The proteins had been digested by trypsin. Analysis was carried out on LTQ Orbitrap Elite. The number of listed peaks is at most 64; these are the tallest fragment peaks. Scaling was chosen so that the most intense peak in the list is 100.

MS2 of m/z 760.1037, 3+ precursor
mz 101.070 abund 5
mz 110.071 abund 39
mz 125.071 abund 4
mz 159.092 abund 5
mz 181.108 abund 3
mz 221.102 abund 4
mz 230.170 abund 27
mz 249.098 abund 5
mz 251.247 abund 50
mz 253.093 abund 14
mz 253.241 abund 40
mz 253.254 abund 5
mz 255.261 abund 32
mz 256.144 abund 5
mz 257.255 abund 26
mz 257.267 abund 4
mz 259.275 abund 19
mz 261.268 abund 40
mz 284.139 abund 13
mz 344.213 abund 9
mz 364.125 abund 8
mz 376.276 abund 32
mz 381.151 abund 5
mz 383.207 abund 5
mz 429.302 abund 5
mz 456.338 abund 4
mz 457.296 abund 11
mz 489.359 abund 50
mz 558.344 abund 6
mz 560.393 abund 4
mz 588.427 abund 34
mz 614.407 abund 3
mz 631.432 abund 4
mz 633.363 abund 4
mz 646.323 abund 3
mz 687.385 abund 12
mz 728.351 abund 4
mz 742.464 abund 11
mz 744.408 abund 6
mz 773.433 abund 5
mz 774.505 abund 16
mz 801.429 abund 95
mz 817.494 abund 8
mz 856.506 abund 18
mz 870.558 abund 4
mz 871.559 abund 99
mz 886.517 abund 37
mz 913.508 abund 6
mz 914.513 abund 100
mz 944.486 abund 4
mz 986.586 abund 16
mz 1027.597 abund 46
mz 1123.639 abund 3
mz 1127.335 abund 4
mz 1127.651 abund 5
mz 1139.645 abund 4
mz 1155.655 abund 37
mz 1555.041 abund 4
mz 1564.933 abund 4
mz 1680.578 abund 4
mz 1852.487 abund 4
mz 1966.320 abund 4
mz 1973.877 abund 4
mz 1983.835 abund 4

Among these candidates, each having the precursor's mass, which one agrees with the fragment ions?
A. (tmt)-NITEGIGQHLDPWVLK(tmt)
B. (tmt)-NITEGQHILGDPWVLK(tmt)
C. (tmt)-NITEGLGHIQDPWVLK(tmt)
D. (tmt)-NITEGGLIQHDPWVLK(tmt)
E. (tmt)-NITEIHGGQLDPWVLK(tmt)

It is D, (tmt)-NITEGGLIQHDPWVLK(tmt). Totals of matched b and y ions: 12 for A, 11 for B, 12 for C, 16 for D and 10 for E.

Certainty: 0.99
Peak labels:
376.276 y1
489.359 y2
588.427 y3
774.505 y4
871.559 y5
986.586 y6
1123.639 y7
344.213 b1
457.296 b2
558.344 b3
687.385 b4
744.408 b5
801.429 b6
914.513 b7
1027.597 b8
1155.655 b9
429.302 a2
773.433 a6
886.517 a7
1139.645 prec 2+
253.093 internal HD
256.144 internal PW-CO
284.139 internal PW
381.151 internal QHD
383.207 internal PWV
101.070 immonium Q
110.071 immonium H
159.092 immonium W
230.170 cleaved tag